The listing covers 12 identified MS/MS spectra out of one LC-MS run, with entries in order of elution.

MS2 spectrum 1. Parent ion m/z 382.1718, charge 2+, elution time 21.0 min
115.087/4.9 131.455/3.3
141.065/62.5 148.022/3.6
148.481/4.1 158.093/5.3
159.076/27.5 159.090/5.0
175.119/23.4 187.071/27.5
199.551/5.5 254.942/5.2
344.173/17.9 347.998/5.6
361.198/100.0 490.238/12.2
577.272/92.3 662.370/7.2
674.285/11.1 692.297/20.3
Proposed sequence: ADSEWR
Reliability: 0.99
Assigned peaks: 361.198 (y2) | 577.272 (y4) | 187.071 (b2) | 159.076 (a2) | 175.119 (y1) | 692.297 (y5) | 344.173 (y2-NH3) | 490.238 (y3) | 674.285 (y5-H2O) | 158.093 (y1-NH3) | 159.090 (imm. W)

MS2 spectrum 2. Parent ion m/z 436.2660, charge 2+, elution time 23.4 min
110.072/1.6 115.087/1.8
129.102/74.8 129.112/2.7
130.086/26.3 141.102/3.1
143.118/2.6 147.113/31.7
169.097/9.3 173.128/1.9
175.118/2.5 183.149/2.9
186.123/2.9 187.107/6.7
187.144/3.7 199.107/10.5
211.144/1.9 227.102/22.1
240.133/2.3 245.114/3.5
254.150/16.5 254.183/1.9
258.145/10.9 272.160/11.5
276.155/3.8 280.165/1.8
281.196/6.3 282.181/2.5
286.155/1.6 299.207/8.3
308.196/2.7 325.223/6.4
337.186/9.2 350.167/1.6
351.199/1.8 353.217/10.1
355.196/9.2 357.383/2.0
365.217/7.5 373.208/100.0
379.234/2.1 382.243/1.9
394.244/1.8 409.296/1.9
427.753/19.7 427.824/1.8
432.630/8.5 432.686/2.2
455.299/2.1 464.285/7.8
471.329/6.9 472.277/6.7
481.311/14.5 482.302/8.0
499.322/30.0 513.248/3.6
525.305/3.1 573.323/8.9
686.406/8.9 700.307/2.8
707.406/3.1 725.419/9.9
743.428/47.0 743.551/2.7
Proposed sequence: KGITVPEK
Reliability: 0.99
Assigned peaks: 373.208 (y3) | 129.102 (y1-H2O) | 743.428 (y7) | 147.113 (y1) | 499.322 (b5) | 130.086 (y1-NH3) | 227.102 (internal PE) | 427.753 (p-NH3(2+)) | 254.150 (internal GIT-H2O) | 481.311 (b5-H2O) | 272.160 (internal GIT) | 258.145 (y2-H2O) | 199.107 (internal PE-CO) | 725.419 (b7) | 169.097 (b2-NH3) | 355.196 (y3-H2O) | 573.323 (y5) | 686.406 (y6) | 299.207 (b3) | 471.329 (a5) | 472.277 (y4) | 281.196 (b3-H2O) | 276.155 (y2) | 707.406 (b7-H2O) | 186.123 (b2) | 282.181 (b3-NH3) | 382.243 (b4-H2O)

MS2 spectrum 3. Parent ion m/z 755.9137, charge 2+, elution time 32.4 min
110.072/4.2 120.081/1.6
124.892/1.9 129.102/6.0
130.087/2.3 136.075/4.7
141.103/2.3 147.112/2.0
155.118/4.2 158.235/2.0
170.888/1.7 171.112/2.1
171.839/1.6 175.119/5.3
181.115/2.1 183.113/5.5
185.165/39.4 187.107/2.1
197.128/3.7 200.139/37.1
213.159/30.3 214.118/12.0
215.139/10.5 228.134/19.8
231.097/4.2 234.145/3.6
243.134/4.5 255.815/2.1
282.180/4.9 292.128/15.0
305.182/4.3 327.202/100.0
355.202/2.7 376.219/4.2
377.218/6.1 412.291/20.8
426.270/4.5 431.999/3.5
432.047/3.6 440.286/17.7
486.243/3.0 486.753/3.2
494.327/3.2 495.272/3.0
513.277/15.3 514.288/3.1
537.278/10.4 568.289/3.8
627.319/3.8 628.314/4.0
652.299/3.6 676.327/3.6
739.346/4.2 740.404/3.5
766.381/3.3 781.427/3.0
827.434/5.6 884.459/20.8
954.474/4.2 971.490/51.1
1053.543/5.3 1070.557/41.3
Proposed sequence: IVNIVSGSLNHAASK selected as M+1
Reliability: 0.90
Assigned peaks: 327.202 (b3) | 971.490 (y10) | 1070.557 (y11) | 185.165 (a2) | 200.139 (internal NI-CO) | 213.159 (b2) | 884.459 (y9) | 412.291 (a4) | 228.134 (internal NI) | 440.286 (b4) | 513.277 (y5) | 214.118 (internal VN) | 129.102 (y1-H2O) | 827.434 (y8) | 426.270 (internal VNIV) | 305.182 (y3) | 376.219 (y4) | 110.072 (imm. H) | 627.319 (y6) | 234.145 (y2) | 740.404 (y7) | 486.243 (y10(2+)) | 130.087 (y1-NH3) | 187.107 (internal VS) | 147.112 (y1)

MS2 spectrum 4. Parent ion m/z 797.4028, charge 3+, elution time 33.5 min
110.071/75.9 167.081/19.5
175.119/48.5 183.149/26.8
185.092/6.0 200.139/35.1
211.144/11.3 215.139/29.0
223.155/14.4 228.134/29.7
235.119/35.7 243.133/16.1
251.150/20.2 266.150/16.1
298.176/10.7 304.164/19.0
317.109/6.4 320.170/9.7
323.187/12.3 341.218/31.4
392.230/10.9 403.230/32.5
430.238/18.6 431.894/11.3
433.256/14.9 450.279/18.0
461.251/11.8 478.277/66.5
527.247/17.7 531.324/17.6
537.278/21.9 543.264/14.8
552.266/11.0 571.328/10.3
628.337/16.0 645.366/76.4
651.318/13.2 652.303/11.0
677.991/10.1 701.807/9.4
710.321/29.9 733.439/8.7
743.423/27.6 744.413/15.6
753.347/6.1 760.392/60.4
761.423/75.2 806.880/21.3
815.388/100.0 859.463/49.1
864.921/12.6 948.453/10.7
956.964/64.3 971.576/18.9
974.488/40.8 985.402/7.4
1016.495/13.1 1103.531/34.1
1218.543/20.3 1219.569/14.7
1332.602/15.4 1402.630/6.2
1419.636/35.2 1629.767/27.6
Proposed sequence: NLLHPSVPISNDEDVDNKVER
Reliability: 0.99
Assigned peaks: 815.388 (y14(2+)) | 645.366 (y5) | 110.071 (imm. H) | 761.423 (b7) | 478.277 (b4) | 956.964 (y17(2+)) | 760.392 (y6) | 859.463 (y7) | 175.119 (y1) | 974.488 (y8) | 235.119 (internal HP) | 1419.636 (y12) | 200.139 (a2) | 1103.531 (y9) | 403.230 (y3) | 341.218 (b3) | 710.321 (y12(2+)) | 228.134 (b2) | 743.423 (b7-H2O) | 1629.767 (y14) | 183.149 (internal PI-CO) | 806.880 (y14-NH3(2+)) | 251.150 (internal LH) | 167.081 (internal PS-H2O) | 304.164 (y2) | 430.238 (y7(2+)) | 450.279 (a4) | 527.247 (internal PISND) | 531.324 (y4) | 628.337 (y5-NH3) | 1332.602 (y11) | 543.264 (y9-H2O(2+)) | 223.155 (internal LH-CO) | 1016.495 (y18-H2O(2+)) | 864.921 (y15(2+)) | 323.187 (y5(2+)) | 461.251 (b4-NH3) | 211.144 (internal PI) | 552.266 (y9(2+)) | 948.453 (y17-NH3(2+)) | 298.176 (internal PIS) | 701.807 (y12-NH3(2+)) | 733.439 (a7) | 317.109 (internal SND) | 185.092 (internal PS)

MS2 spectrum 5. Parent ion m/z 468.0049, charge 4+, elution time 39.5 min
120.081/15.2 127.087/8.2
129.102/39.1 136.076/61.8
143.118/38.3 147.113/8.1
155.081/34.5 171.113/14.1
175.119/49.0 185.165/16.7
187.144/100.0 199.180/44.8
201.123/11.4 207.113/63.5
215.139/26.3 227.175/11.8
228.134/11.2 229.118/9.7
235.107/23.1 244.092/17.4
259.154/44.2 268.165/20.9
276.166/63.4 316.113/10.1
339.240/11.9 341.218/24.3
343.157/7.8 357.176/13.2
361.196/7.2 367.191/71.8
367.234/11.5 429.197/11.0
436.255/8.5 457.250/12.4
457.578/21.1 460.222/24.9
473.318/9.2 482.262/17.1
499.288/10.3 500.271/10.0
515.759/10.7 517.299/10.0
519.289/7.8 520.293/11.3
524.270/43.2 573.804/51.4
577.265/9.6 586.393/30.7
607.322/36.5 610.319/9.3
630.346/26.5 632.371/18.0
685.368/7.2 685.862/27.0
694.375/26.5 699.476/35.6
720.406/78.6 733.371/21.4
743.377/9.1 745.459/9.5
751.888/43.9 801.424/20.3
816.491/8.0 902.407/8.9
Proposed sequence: PGLVDQLVKADSEWRR
Reliability: 0.99
Assigned peaks: 367.191 (y5(2+)) | 573.804 (y9(2+)) | 175.119 (y1) | 259.154 (y3(2+)) | 751.888 (y12(2+)) | 524.270 (y8(2+)) | 155.081 (b2) | 685.862 (y11-NH3(2+)) | 694.375 (y11(2+)) | 630.346 (y10(2+)) | 460.222 (y7(2+)) | 341.218 (internal QLV) | 733.371 (y5) | 268.165 (b3) | 801.424 (y13(2+)) | 482.262 (b5) | 357.176 (internal DQL) | 339.240 (a4) | 367.234 (b4) | 515.759 (y8-NH3(2+)) | 499.288 (y3-H2O) | 500.271 (y3-NH3) | 517.299 (y3) | 610.319 (b6) | 743.377 (y12-NH3(2+)) | 902.407 (y7-NH3) | 127.087 (a2) | 685.368 (y11-H2O(2+))

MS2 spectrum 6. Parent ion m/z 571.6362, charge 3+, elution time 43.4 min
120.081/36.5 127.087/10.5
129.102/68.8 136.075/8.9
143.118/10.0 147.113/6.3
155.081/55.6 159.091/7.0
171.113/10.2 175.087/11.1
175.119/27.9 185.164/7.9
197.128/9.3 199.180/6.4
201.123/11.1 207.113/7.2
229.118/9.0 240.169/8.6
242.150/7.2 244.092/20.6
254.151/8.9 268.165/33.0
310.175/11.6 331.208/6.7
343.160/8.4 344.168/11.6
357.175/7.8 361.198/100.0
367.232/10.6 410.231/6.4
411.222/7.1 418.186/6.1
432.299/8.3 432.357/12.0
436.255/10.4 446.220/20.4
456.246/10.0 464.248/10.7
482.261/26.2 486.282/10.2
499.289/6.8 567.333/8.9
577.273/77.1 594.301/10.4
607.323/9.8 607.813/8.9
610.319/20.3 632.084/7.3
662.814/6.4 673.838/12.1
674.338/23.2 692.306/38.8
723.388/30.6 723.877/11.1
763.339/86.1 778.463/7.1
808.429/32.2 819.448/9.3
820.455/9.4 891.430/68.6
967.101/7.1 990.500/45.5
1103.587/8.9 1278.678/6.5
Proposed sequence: PGLVDQLVKADSEWR
Reliability: 0.99
Assigned peaks: 361.198 (y2) | 763.339 (y6) | 577.273 (y4) | 891.430 (y7) | 155.081 (b2) | 990.500 (y8) | 692.306 (y5) | 268.165 (b3) | 808.429 (y14(2+)) | 175.119 (y1) | 482.261 (b5) | 244.092 (internal DQ) | 446.220 (y7(2+)) | 610.319 (b6) | 673.838 (y11(2+)) | 344.168 (y2-NH3) | 464.248 (b5-H2O) | 367.232 (b4) | 127.087 (a2) | 171.113 (internal GL) | 143.118 (internal GL-CO) | 456.246 (internal LVDQ) | 607.323 (y10-H2O(2+)) | 1103.587 (y9) | 607.813 (y10-NH3(2+)) | 240.169 (a3) | 343.160 (internal VDQ) | 357.175 (internal DQL) | 242.150 (internal QL) | 159.091 (imm. W)

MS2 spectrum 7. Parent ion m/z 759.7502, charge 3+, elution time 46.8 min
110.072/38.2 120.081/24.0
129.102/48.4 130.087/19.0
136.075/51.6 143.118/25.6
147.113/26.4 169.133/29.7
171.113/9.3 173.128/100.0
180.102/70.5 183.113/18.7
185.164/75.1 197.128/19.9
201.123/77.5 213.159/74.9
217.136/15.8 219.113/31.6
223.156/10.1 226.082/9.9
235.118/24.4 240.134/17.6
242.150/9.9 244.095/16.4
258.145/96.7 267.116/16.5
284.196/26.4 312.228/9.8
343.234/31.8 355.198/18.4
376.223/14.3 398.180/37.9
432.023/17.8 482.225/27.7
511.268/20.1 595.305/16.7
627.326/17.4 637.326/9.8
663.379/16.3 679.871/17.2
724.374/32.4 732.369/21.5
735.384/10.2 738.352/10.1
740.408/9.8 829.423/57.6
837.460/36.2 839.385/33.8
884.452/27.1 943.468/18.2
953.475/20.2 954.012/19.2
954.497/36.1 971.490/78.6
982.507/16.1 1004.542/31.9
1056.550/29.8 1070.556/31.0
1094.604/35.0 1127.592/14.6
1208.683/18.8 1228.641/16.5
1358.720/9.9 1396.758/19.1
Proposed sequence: SLGIPYHIVNIVSGSLNHAASK
Reliability: 0.99
Assigned peaks: 173.128 (a2) | 258.145 (b3) | 971.490 (y10) | 201.123 (b2) | 185.164 (internal IV-CO) | 213.159 (internal IV) | 180.102 (y4-NH3(2+)) | 136.075 (imm. Y) | 129.102 (y1-H2O) | 110.072 (imm. H) | 398.180 (internal PYH) | 1094.604 (b10) | 724.374 (internal PYHIVN) | 1070.556 (y11) | 884.452 (y9) | 147.113 (y1) | 284.196 (internal LGI) | 143.118 (internal LG-CO) | 953.475 (y10-H2O) | 511.268 (internal IPYH) | 954.012 (y18(2+)) | 1396.758 (y14) | 130.087 (y1-NH3) | 183.113 (b2-H2O) | 240.134 (b3-H2O) | 627.326 (y6) | 376.223 (y4) | 740.408 (y7) | 171.113 (internal LG)

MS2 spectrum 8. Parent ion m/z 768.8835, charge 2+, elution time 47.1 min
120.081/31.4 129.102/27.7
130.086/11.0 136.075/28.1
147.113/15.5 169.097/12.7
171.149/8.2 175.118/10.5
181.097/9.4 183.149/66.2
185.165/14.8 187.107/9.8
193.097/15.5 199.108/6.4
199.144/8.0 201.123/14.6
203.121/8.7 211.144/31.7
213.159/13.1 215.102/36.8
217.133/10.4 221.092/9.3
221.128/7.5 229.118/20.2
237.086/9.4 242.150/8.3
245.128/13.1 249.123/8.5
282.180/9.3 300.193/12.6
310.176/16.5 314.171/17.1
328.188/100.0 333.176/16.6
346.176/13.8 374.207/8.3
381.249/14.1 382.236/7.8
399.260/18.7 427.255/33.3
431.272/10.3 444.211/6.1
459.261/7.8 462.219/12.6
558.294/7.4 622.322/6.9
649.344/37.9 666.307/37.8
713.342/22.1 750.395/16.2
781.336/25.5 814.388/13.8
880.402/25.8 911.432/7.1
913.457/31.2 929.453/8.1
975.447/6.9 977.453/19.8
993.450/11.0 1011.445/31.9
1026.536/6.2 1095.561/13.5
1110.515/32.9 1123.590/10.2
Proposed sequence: VDLVVMVDGFEGEK
Reliability: 0.99
Assigned peaks: 328.188 (b3) | 666.307 (y6) | 215.102 (b2) | 427.255 (b4) | 1110.515 (y10) | 1011.445 (y9) | 120.081 (imm. F) | 129.102 (y1-H2O) | 880.402 (y8) | 781.336 (y7) | 229.118 (internal DL) | 399.260 (a4) | 333.176 (y3) | 310.176 (b3-H2O) | 147.113 (y1) | 185.165 (internal LV-CO) | 201.123 (internal DL-CO) | 213.159 (internal LV) | 300.193 (a3) | 462.219 (y4) | 130.086 (y1-NH3) | 187.107 (a2) | 171.149 (internal VV-CO) | 199.144 (internal VV) | 444.211 (y4-H2O)

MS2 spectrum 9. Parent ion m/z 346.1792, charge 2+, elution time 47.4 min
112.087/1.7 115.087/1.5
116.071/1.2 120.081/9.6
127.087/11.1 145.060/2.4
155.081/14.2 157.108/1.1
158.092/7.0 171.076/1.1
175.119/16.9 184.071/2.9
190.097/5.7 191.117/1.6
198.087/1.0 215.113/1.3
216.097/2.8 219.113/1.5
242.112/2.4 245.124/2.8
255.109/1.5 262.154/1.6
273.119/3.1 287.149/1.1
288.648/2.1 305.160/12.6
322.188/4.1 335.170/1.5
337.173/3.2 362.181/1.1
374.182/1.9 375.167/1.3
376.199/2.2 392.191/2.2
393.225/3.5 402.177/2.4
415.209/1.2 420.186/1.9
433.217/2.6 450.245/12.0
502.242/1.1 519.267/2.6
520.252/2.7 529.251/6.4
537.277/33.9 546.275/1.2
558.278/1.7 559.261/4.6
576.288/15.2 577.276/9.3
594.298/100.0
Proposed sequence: PGSGAFR
Reliability: 0.99
Assigned peaks: 594.298 (y6) | 537.277 (y5) | 175.119 (y1) | 576.288 (y6-H2O) | 155.081 (b2) | 305.160 (y2-NH3) | 450.245 (y4) | 127.087 (a2) | 120.081 (imm. F) | 577.276 (y6-NH3) | 158.092 (y1-NH3) | 322.188 (y2) | 393.225 (y3) | 337.173 (p-H2O(2+)) | 273.119 (internal GSGA) | 216.097 (internal SGA) | 520.252 (y5-NH3) | 519.267 (y5-H2O) | 433.217 (y4-NH3) | 242.112 (b3) | 145.060 (internal GS) | 376.199 (y3-NH3) | 288.648 (y6-H2O(2+)) | 112.087 (imm. R-NH3) | 191.117 (internal AF-CO) | 219.113 (internal AF) | 157.108 (y1-H2O) | 198.087 (internal SGA-H2O)

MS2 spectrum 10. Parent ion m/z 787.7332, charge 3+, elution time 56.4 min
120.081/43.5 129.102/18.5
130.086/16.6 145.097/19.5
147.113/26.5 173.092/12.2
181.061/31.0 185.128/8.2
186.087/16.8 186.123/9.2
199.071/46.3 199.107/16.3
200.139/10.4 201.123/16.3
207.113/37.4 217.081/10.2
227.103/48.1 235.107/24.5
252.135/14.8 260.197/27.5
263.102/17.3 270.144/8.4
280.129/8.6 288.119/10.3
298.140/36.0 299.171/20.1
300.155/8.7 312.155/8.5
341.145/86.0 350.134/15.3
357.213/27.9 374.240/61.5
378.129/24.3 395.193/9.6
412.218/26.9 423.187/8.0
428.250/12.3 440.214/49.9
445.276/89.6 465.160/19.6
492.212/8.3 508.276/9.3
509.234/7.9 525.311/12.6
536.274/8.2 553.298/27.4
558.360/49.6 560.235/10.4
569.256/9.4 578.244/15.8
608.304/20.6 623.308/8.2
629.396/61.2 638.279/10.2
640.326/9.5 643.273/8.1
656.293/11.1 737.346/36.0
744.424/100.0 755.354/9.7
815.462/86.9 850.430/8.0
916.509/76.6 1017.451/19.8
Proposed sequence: ESVPENVLSFDDLTADALANLK
Reliability: 0.99
Assigned peaks: 744.424 (y7) | 445.276 (y4) | 815.462 (y8) | 341.145 (internal PEN) | 916.509 (y9) | 374.240 (y3) | 629.396 (y6) | 440.214 (internal VPEN) | 558.360 (y5) | 227.103 (internal PE) | 199.071 (b2-H2O) | 120.081 (imm. F) | 207.113 (internal SF-CO) | 298.140 (b3-H2O) | 737.346 (b7-H2O) | 357.213 (y3-NH3) | 260.197 (y2) | 553.298 (internal PENVL) | 147.113 (y1) | 235.107 (internal SF) | 378.129 (internal FDD) | 299.171 (internal LAN) | 465.160 (internal SFDD) | 145.097 (internal TA-CO) | 129.102 (y1-H2O) | 263.102 (internal FD) | 186.087 (internal AN) | 130.086 (y1-NH3) | 199.107 (internal PE-CO) | 201.123 (internal LS) | 350.134 (internal SFD) | 428.250 (y4-NH3) | 173.092 (internal TA) | 656.293 (b6) | 288.119 (internal TAD) | 217.081 (b2) | 638.279 (b6-H2O) | 755.354 (b7) | 395.193 (b4-H2O) | 640.326 (internal PENVLS) | 300.155 (internal DAL) | 185.128 (internal AL) | 850.430 (b8-H2O)

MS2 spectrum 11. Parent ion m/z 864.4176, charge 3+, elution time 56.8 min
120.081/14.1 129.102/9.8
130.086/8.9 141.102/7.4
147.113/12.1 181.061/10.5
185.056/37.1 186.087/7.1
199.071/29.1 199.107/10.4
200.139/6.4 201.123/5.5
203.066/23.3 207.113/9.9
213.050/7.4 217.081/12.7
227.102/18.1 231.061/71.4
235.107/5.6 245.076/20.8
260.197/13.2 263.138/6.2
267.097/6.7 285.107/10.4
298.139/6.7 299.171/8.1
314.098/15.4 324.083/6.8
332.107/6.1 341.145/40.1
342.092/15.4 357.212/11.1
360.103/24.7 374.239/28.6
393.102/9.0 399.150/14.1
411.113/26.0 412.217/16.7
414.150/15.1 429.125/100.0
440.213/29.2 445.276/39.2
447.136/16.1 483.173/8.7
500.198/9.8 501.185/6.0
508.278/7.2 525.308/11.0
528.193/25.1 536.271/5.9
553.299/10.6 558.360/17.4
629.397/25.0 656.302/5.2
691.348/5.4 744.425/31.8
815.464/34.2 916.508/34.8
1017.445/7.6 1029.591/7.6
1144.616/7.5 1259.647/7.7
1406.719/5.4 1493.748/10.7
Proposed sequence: DDESVPENVLSFDDLTADALANLK
Reliability: 0.99
Assigned peaks: 429.125 (b4-H2O) | 231.061 (b2) | 341.145 (internal PEN) | 445.276 (y4) | 916.508 (y9) | 815.464 (y8) | 744.425 (y7) | 440.213 (internal VPEN) | 199.071 (internal ES-H2O) | 374.239 (y3) | 528.193 (b5-H2O) | 629.397 (y6) | 360.103 (b3) | 203.066 (a2) | 245.076 (internal DE) | 227.102 (internal PE) | 558.360 (y5) | 447.136 (b4) | 342.092 (b3-H2O) | 120.081 (imm. F) | 260.197 (y2) | 217.081 (internal ES) | 147.113 (y1) | 357.212 (y3-NH3) | 1493.748 (y14) | 553.299 (internal PENVL) | 199.107 (internal PE-CO) | 207.113 (internal SF-CO) | 129.102 (y1-H2O) | 130.086 (y1-NH3) | 299.171 (internal LAN) | 1259.647 (y12) | 1029.591 (y10) | 1144.616 (y11) | 213.050 (b2-H2O) | 186.087 (internal AN) | 332.107 (a3) | 235.107 (internal SF) | 201.123 (internal LS) | 1406.719 (y13)

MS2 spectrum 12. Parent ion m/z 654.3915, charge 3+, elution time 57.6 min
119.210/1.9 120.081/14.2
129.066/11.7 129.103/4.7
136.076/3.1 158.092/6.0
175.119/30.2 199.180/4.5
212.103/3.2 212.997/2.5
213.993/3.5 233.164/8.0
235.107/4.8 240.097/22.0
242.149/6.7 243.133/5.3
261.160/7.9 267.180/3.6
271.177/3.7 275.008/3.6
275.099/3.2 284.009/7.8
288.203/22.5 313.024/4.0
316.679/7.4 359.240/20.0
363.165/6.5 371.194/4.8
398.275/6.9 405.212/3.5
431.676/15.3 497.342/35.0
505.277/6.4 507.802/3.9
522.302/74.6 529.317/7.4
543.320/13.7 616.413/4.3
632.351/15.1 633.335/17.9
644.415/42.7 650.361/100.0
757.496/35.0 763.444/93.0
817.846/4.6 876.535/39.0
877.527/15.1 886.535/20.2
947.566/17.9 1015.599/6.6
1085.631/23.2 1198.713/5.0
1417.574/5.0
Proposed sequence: KGVLVFLEQALIQYALR
Reliability: 0.99
Assigned peaks: 650.361 (y5) | 763.444 (y6) | 522.302 (y4) | 644.415 (b6) | 876.535 (y7) | 757.496 (b7) | 497.342 (b5) | 175.119 (y1) | 1085.631 (b10) | 288.203 (y2) | 886.535 (b8) | 359.240 (y3) | 633.335 (y5-NH3) | 947.566 (y8) | 120.081 (imm. F) | 543.320 (b10(2+)) | 233.164 (internal FL-CO) | 261.160 (internal FL) | 398.275 (b4) | 242.149 (internal IQ) | 363.165 (internal QYA) | 505.277 (y4-NH3) | 158.092 (y1-NH3) | 243.133 (internal LE) | 1198.713 (b11) | 235.107 (internal YA) | 371.194 (internal LEQ) | 616.413 (a6) | 507.802 (b9(2+)) | 271.177 (y2-NH3) | 267.180 (b3-H2O) | 405.212 (internal IQY) | 136.076 (imm. Y)

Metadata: This one is from Homo sapiens. Note that fragmentation was by HCD.